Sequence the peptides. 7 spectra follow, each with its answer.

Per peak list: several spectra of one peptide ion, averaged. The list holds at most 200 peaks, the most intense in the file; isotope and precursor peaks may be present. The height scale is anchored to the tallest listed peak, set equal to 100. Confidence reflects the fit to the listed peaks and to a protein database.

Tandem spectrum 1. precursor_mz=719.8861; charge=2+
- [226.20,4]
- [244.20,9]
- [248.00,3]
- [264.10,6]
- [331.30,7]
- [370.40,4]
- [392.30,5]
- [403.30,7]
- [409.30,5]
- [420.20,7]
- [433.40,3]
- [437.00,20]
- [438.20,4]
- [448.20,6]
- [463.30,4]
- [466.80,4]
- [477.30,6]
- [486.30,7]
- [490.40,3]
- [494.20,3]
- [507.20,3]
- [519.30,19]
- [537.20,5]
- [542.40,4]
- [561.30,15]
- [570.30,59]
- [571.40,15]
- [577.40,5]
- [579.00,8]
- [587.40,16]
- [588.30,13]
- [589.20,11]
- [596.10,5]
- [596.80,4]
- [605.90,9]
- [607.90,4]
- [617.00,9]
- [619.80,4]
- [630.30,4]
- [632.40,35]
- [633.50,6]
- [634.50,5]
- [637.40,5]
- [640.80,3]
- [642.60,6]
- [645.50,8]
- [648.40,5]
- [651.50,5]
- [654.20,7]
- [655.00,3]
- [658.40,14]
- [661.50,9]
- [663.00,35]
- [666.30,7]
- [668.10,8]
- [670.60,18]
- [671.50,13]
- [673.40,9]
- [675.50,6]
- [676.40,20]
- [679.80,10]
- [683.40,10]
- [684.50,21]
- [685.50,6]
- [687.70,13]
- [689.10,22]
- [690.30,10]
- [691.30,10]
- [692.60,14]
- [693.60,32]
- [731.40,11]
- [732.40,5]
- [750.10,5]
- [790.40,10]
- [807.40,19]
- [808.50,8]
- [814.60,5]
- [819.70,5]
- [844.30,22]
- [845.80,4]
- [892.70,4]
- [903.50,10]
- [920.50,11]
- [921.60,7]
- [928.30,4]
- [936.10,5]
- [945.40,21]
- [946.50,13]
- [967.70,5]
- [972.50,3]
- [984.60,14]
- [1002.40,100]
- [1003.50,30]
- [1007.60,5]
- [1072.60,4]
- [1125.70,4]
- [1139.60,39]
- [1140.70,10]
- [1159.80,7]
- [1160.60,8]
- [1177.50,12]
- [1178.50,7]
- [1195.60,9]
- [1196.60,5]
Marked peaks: y10 1002.40, y11 2+ 570.30, y11 1139.60, y14 2+ 663.00, y6 632.40, y10 M+1 1003.50, y8 844.30, y9 945.40, b5 437.00, b9 807.40, y5 519.30, y9 M+1 946.50, b13-H2O 1177.50, y7 731.40, b10 920.50, y11 M+1 1140.70, b9-NH3 790.40, b10-NH3 903.50, b8-NH3 691.30, b13 1195.60, y12 2+ 605.90, y2 244.20, b9 M+1 808.50, y3 331.30, b10 M+1 921.60, b5-NH3 420.20, y6 M+1 633.50, b13 M+1 1196.60, b11 1007.60, y7 M+1 732.40, b6 494.20
Peptide matches:
#1 NGGAHGTLVLSTSPK - 0.99
Modified residues: none
Formula: C61H103N19O21

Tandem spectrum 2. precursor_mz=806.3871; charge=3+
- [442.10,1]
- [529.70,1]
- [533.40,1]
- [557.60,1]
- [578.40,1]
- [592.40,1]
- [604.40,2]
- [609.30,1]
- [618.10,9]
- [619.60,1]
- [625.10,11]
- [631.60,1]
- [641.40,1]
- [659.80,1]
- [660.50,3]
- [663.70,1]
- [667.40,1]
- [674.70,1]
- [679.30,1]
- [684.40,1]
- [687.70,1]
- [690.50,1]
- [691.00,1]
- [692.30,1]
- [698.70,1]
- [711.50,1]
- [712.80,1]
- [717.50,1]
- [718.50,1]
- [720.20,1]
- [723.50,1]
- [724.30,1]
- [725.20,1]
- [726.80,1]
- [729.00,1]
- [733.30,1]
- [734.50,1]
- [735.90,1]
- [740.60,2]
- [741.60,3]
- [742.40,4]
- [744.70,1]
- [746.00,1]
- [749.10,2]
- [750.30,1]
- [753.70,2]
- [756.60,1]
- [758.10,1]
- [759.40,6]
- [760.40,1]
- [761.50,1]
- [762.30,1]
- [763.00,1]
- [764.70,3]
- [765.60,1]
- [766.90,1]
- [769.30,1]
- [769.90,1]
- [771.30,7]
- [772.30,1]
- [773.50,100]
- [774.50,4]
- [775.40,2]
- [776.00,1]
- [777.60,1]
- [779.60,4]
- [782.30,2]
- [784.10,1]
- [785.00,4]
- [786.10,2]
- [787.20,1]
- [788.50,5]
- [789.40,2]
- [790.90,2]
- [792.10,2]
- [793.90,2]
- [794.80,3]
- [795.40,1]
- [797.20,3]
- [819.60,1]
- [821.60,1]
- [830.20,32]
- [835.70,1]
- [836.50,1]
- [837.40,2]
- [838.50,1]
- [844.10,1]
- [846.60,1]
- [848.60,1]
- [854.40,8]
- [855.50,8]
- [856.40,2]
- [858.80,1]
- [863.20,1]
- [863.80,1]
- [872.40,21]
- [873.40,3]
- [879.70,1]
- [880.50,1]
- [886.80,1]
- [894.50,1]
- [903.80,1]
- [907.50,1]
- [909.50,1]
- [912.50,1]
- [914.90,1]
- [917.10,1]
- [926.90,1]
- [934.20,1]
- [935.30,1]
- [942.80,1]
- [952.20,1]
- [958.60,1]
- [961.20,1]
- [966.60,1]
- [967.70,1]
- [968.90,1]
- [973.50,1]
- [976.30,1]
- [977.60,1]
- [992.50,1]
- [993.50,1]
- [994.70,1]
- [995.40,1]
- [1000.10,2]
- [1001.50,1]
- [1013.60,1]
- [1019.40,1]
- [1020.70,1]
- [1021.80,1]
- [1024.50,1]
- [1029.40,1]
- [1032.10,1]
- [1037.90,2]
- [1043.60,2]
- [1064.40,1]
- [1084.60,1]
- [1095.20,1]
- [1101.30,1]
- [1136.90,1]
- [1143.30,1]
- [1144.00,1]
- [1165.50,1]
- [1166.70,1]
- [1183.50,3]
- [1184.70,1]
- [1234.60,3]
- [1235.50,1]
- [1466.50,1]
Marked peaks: y13 2+ 773.50, y14 2+ 830.20, b8 872.40, y10 2+ 618.10, b8-NH3 855.50, b8-H2O 854.40, b7 759.40, b7-NH3 742.40, b8 M+1 873.40, b11 1183.50, b6 660.50, y10 1234.60, b8-NH3 M+1 856.40, b7 M+1 760.40, y10 M+1 1235.50, b11 M+1 1184.70
Peptide matches:
#1 LNEDTSVLPDVPYQEIANEDR - 0.99
Modified residues: none
Formula: C103H161N27O40

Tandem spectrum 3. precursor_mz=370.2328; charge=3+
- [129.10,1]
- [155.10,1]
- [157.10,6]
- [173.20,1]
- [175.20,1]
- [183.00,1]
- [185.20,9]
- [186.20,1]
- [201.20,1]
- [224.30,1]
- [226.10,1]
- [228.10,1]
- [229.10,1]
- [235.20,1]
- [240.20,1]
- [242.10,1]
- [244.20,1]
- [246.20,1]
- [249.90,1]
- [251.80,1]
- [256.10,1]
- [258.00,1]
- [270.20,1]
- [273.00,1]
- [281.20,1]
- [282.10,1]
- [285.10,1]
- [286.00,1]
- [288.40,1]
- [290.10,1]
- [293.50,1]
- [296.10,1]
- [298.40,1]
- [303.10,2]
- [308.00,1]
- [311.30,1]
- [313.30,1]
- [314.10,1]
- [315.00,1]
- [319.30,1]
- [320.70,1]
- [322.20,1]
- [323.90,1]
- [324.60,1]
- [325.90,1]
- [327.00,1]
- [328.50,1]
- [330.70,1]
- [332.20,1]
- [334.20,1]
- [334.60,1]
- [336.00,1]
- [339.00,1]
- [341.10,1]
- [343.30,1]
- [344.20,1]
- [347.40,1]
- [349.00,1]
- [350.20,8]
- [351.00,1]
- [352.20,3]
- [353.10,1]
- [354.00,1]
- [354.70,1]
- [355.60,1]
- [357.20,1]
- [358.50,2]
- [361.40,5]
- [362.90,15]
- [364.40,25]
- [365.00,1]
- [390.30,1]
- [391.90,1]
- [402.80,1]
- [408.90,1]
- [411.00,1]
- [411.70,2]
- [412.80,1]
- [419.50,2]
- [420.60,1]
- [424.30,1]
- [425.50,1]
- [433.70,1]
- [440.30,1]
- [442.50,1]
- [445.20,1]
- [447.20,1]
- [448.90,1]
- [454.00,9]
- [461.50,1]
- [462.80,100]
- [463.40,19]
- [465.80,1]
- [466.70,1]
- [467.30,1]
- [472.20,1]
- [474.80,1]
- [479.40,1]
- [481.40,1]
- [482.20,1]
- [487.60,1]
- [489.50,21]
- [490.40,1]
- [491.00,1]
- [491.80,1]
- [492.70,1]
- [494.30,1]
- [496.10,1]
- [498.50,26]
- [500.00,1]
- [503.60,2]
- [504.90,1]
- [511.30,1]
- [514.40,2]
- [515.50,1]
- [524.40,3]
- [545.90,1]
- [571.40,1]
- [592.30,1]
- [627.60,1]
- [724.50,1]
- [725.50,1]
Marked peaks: y8 2+ 462.80, y9 2+ 498.50, precursor-H2O 3+ 364.40, y9-H2O 2+ 489.50, y6 2+ 362.90, b2 185.20, y8-H2O 2+ 454.00, a2 157.10, y7 2+ 419.50
Peptide matches:
#1 LASLPLNRPK - 0.99
Modified residues: none
Formula: C50H89N15O13

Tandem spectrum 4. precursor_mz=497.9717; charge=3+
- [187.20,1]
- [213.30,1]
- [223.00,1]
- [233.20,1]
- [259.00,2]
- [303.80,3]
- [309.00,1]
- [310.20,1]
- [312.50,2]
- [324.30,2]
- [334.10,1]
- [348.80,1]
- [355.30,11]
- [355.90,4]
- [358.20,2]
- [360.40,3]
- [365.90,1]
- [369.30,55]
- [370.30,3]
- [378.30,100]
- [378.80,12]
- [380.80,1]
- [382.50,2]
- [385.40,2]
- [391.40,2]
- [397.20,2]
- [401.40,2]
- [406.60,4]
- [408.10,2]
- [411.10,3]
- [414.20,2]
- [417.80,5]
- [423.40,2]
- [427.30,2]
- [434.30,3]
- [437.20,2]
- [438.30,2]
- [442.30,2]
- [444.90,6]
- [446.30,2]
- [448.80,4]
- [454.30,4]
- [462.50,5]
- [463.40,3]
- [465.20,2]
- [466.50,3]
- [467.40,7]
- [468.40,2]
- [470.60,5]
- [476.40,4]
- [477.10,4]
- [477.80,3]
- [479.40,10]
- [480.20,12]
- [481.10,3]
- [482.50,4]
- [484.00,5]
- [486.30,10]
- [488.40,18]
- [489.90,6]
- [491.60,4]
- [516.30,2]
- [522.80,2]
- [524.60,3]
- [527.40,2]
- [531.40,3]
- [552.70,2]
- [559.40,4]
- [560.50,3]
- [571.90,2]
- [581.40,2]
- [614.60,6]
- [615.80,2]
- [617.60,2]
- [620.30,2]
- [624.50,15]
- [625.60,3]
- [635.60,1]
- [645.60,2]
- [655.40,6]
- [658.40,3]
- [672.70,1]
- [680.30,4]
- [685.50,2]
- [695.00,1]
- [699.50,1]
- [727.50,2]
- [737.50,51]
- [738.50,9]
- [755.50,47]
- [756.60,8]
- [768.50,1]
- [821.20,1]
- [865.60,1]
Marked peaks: y7 2+ 378.30, b7 2+ 369.30, b7 737.50, y7 755.50, b6 624.50, b4 480.20, b7 M+1 738.50, y7 M+1 756.60, y5 559.40, b6 M+1 625.60, b4 M+1 481.10, y6 658.40
Peptide matches:
#1 RPLLSGIPVNGQLK - 0.99
Modified residues: none
Formula: C67H118N20O18

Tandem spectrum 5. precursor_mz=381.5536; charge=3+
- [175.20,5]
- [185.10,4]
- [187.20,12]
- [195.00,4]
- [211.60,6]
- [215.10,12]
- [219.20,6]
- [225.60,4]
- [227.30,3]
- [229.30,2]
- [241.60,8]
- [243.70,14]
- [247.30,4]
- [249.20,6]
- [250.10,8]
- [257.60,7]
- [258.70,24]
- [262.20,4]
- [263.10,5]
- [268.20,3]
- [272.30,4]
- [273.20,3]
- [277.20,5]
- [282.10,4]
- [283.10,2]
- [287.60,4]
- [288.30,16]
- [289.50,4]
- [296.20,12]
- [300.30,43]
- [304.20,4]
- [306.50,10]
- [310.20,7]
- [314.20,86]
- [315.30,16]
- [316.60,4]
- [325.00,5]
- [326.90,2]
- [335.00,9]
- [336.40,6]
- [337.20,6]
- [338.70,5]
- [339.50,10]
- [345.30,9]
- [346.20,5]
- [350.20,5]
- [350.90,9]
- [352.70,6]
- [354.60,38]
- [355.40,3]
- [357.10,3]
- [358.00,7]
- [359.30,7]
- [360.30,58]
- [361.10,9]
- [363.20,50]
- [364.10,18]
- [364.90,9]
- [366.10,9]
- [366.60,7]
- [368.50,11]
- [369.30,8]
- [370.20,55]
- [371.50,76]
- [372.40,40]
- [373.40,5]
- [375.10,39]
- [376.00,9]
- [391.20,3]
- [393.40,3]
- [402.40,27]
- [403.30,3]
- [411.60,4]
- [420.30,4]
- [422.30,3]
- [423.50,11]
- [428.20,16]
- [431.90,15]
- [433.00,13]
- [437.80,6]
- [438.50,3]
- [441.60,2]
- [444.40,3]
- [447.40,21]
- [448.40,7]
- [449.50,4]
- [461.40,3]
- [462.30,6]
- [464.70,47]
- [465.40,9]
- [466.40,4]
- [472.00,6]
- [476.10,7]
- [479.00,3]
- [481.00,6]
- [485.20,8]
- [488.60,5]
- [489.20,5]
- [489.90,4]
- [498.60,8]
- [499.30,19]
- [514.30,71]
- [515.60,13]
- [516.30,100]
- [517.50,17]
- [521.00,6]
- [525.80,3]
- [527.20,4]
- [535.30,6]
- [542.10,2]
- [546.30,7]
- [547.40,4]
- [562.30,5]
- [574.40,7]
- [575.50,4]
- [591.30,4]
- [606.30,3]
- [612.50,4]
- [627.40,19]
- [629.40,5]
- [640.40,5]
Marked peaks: y4 516.30, b5 2+ 314.20, b6 2+ 371.50, b4 514.30, y3 402.40, y4 2+ 258.70, y4-NH3 499.30, b5 627.40, b7 2+ 428.20, y2 288.30, y8 2+ 498.60, y1 175.20, y5 629.40, b2 304.20, y3 M+1 403.30
Peptide matches:
#1 M(+15.99)RPLLNNIR - 0.99
Modified residues: oxidation on M1
Formula: C48H87N17O13S

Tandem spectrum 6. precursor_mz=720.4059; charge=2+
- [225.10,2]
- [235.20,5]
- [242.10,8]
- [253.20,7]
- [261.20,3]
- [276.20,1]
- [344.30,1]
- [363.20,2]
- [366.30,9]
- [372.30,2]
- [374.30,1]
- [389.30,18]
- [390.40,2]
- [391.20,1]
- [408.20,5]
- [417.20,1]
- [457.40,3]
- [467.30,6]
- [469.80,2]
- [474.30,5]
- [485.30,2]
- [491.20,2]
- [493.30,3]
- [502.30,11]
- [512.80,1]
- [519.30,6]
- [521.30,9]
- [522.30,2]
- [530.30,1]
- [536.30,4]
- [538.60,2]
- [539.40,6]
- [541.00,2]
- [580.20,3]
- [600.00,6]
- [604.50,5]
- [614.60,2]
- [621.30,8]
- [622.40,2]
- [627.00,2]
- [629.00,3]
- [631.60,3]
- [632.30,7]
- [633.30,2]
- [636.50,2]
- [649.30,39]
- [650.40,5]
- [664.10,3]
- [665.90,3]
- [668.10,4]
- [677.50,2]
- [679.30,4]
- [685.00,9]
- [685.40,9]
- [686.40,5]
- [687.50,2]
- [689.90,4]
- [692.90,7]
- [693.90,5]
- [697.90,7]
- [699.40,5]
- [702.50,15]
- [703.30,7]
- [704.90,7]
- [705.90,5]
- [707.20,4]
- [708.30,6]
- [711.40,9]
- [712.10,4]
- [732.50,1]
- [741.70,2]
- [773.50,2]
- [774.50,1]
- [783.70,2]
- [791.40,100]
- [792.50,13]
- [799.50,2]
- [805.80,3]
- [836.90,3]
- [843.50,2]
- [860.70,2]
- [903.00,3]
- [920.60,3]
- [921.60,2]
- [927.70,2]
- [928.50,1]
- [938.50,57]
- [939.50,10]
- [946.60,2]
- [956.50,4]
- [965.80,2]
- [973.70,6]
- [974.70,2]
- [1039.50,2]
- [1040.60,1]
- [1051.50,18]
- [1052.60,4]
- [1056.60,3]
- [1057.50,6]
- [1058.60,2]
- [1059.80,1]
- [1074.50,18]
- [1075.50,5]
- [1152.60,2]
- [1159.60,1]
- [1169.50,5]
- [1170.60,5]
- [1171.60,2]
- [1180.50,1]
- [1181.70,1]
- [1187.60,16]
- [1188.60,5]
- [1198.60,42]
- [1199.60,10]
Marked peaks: y7 791.40, y8 938.50, y10 1198.60, b5 649.30, y9 1051.50, b9 1074.50, b3 389.30, b10 1187.60, y7 M+1 792.50, b4 502.30, y8 M+1 939.50, y10 M+1 1199.60, precursor-H2O 2+ 711.40, y3 366.30, b2 242.10, a5 621.30, y2 253.20, b5-NH3 632.30, b9-NH3 1057.50, y4 467.30, b5 M+1 650.40, b10-NH3 1170.60, a4 474.30, b10 M+1 1188.60, b9 M+1 1075.50, y9 M+1 1052.60, b8-NH3 956.50, b9-H2O 1056.60, b5-NH3 M+1 633.30, b4-NH3 485.30, b9-NH3 M+1 1058.60, b2-NH3 225.10, b3 M+1 390.40, b10-NH3 M+1 1171.60
Peptide matches:
#1 LQFLFPNLTIPH - 0.99
Modified residues: none
Formula: C71H106N16O16

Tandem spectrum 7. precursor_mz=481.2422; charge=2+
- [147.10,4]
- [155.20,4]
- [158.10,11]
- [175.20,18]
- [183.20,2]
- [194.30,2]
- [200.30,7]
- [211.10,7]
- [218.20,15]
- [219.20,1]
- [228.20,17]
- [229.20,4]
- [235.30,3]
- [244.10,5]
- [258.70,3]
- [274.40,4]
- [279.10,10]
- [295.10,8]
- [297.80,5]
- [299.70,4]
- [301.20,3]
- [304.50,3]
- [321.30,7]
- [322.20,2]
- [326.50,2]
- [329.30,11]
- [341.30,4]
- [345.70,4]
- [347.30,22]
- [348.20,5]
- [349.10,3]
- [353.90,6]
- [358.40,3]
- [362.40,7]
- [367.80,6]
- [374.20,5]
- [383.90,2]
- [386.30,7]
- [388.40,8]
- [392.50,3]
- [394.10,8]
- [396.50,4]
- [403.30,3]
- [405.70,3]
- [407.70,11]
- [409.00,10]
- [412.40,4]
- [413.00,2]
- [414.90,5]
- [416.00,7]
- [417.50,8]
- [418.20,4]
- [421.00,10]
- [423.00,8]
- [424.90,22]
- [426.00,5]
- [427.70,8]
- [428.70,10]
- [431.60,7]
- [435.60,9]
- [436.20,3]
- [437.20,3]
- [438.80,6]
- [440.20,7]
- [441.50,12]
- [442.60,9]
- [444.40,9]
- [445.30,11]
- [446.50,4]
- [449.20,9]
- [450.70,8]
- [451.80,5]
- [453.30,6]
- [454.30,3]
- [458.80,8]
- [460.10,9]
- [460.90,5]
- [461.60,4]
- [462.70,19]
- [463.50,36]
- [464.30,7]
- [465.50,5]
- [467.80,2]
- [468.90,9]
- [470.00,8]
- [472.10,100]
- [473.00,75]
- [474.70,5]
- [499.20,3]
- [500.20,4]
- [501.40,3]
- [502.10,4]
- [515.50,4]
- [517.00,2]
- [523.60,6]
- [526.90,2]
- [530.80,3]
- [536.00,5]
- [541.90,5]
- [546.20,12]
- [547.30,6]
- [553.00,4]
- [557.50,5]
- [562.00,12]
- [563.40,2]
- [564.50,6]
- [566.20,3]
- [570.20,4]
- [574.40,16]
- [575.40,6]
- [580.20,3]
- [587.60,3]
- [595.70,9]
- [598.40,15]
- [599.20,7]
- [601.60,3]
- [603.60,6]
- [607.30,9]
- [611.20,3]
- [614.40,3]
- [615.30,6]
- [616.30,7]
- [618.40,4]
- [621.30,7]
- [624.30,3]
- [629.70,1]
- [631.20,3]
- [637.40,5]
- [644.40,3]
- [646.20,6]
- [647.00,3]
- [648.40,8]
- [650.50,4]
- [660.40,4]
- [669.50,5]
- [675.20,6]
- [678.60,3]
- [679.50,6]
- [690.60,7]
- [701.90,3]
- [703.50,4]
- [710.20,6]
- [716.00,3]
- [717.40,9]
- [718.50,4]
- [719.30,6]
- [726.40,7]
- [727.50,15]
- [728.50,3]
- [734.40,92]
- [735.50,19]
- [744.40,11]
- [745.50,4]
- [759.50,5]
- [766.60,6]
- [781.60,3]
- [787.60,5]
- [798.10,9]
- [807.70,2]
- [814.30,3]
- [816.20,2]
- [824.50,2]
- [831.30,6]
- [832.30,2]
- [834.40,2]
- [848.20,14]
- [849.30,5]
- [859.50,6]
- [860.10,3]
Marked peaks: precursor-H2O 2+ 472.10, y6 734.40, y3 347.30, y7 2+ 424.90, y6 M+1 735.50, b2 228.20, y5 574.40, y2 218.20, b5-NH3 598.40, b6 744.40, y6-NH3 717.40, b6-H2O 726.40, y5 M+1 575.40, b5 615.30, y6-NH3 M+1 718.50, b6 M+1 745.50
Peptide matches:
#1 LNC(+57.02)NIEAK - 0.99
Modified residues: carbamidomethylation on C3
Formula: C39H68N12O14S

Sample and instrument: The sample was prepared from Schizosaccharomyces pombe. Fragmented by CID. Fragment m/z values are accurate only to about 0.5.